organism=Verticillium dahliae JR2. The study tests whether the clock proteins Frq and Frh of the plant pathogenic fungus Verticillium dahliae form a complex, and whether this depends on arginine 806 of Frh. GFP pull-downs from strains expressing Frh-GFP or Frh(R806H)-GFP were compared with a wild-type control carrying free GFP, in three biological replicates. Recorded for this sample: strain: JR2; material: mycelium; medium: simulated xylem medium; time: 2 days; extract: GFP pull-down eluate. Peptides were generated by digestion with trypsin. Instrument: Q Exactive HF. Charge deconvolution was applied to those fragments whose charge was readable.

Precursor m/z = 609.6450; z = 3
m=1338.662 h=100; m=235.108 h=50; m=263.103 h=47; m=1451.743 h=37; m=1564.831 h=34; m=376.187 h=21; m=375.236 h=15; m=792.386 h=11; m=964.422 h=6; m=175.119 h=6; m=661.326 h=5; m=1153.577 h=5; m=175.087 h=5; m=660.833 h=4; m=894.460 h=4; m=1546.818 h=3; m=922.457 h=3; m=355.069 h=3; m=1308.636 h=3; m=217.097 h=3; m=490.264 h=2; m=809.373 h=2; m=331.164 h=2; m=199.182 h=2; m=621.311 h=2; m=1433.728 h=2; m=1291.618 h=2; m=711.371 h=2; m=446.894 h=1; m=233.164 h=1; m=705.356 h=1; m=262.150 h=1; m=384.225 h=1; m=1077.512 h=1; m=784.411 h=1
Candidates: unassigned